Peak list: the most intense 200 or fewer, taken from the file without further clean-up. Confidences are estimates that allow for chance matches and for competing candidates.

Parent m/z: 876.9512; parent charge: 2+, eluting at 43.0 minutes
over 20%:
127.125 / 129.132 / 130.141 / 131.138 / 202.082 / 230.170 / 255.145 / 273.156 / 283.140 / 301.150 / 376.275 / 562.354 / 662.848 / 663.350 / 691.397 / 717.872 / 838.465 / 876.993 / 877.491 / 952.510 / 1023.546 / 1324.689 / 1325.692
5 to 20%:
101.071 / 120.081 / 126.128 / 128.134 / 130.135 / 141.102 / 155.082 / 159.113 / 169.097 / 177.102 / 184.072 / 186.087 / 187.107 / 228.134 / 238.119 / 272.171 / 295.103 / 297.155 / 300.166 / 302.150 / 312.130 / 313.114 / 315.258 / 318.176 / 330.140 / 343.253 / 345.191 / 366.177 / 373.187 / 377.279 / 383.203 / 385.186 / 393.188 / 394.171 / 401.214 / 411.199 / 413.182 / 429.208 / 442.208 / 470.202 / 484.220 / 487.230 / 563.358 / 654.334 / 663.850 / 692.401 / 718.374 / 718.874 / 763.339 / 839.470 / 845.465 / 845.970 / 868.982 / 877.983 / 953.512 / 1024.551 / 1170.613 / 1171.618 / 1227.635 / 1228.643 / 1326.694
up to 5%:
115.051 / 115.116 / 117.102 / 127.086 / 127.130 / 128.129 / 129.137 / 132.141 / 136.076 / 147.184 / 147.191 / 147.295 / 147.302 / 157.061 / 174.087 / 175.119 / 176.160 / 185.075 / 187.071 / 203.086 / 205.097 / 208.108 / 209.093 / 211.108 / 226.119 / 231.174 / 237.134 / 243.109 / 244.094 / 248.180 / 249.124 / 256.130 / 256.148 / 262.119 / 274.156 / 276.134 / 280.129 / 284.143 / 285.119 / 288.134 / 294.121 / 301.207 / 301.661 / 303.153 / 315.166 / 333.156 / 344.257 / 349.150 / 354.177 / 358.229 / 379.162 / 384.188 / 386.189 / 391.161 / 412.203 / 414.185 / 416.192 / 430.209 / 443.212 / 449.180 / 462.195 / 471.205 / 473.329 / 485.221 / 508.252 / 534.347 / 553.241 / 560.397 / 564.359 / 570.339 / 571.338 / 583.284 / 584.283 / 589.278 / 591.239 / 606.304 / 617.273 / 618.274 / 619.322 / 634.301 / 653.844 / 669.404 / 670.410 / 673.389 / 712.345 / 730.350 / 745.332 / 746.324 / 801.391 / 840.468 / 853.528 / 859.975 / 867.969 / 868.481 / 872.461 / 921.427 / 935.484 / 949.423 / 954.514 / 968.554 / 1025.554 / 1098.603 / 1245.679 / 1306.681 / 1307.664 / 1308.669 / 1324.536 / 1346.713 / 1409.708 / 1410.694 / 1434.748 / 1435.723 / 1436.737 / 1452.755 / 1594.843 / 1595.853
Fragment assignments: 101.071: Imm-Q, 115.051: b(2), 120.081: Imm-F, 126.128: tag reporter, 127.086: PG-CO internal, 127.125: tag reporter, 127.130: tag reporter, 128.129: tag reporter, 128.134: tag reporter, 129.132: tag reporter, 129.137: tag reporter, 130.135: tag reporter, 130.141: tag reporter, 131.138: tag reporter, 132.141: tag reporter isotope, 155.082: PG internal, 159.113: SV-CO internal, 169.097: SV-H2O internal, 174.087: a(3), 177.102: GF-CO internal, 184.072: b(3)-H2O, 185.075: b(3)-H2O isotope, 186.087: AN internal, 187.107: SV internal, 202.082: b(3), 203.086: b(3) isotope, 205.097: GF internal, 226.119: QP internal, 228.134: VQ internal, 230.170: cleaved tag, 231.174: cleaved tag isotope, 262.119: NF internal, 273.156: a(4), 274.156: a(4) isotope, 276.134: GFA internal, 283.140: b(4)-H2O, 284.143: b(4)-H2O isotope, 297.155: SVQ-H2O internal, 301.150: b(4), 302.150: PGF internal, 303.153: PGF internal isotope, 315.166: SVQ internal, 333.156: FAN internal, 373.187: PGFA internal, 376.275: y(1), 377.279: y(1) isotope, 391.161: NFE internal, 401.214: a(5), 411.199: b(5)-H2O, 412.203: b(5)-H2O isotope, 429.208: b(5), 430.209: QPGF internal, 462.195: ANFE internal, 487.230: PGFAN internal, 508.252: b(6)-H2O, 562.354: y(2), 563.358: y(2) isotope, 564.359: y(2) 2nd isotope, 583.284: b(7), 634.301: PGFANF internal, 653.844: y(9)-H2O++, 654.334: y(9)-NH3++, 662.848: y(9)++, 663.350: y(9)++ isotope, 663.850: y(9)++ 2nd isotope, 673.389: y(3)-H2O, 691.397: y(3), 692.401: y(3) isotope, 712.345: b(8)-H2O, 717.872: y(10)-H2O++, 718.374: y(10)-H2O++ isotope, 718.874: y(10)-H2O++ 2nd isotope, 730.350: b(8), 801.391: b(9), 838.465: y(4), 839.470: y(4) isotope, 840.468: y(4) 2nd isotope, 935.484: y(5)-NH3, 952.510: y(5), 953.512: y(5) isotope, 954.514: y(5) 2nd isotope, 1023.546: y(6), 1024.551: y(6) isotope, 1025.554: y(6) 2nd isotope, 1170.613: y(7), 1171.618: y(7) isotope, 1227.635: y(8), 1228.643: y(8) isotope, 1306.681: y(9)-H2O, 1307.664: y(9)-NH3, 1308.669: y(9)-NH3 isotope, 1324.689: y(9), 1325.692: y(9) isotope, 1326.694: y(9) 2nd isotope, 1434.748: y(10)-H2O, 1435.723: y(10)-NH3, 1436.737: y(10)-NH3 isotope, 1452.755: y(10)
ID: GGSVQPGFANFEWK[TMT6plex] (confidence 99%)
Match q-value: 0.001
Source protein: Elongation factor G (fusA, A0A6P1ZPD8)
Species: Oceanidesulfovibrio marinus

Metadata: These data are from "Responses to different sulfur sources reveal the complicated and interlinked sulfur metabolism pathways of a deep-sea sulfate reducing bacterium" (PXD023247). The sample was obtained from Oceanidesulfovibrio marinus. Sample details: run type: fraction series; strain: CS1; material: cells. The enzyme used for digestion was trypsin. Data were collected with HCD fragmentation on Q Exactive Plus.